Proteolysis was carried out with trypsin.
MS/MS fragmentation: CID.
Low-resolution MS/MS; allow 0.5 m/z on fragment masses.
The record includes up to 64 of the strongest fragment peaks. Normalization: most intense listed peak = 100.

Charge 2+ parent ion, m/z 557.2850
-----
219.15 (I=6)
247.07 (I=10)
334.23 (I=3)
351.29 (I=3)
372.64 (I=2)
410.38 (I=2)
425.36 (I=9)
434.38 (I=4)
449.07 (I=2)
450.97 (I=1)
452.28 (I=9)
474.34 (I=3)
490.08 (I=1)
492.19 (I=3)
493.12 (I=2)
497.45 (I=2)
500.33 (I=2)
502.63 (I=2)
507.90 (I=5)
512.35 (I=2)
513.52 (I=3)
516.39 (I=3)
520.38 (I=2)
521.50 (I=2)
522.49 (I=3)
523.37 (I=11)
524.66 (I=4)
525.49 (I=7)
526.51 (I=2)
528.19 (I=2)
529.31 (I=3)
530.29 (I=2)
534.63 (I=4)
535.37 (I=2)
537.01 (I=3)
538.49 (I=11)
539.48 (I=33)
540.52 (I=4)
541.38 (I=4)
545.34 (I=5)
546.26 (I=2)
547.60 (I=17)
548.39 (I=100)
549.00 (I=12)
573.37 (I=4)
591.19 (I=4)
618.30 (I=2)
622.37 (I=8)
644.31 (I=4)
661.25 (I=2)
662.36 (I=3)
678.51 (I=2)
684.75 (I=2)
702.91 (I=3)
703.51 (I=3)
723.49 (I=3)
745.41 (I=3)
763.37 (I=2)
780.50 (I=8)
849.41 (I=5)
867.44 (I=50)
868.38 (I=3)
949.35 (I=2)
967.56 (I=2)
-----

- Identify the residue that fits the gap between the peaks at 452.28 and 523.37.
  Taking the difference yields 71.09, in agreement with alanine (A), residue mass 71.04.

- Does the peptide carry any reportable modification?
  Yes: oxidation on M10.

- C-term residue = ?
  K, lysine.

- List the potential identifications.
  1. VFSGTVATGM[Oxidation]K: 99%

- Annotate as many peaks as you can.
  219.15 a2
247.07 b2
351.29 y3
425.36 y9-H2O++
452.28 y4
474.34 b5-H2O
492.19 b5
507.90 y10++
523.37 y5
548.39 precursor-H2O++
573.37 b6-H2O
622.37 y6
644.31 b7-H2O
662.36 b7
723.49 y7
745.41 b8-H2O
780.50 y8
849.41 y9-H2O
867.44 y9
868.38 y9 isotope

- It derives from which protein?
  Uncharacterized protein (CGI_10017178, K1QFW9), residues 409 to 419 (shared; other genes: 2).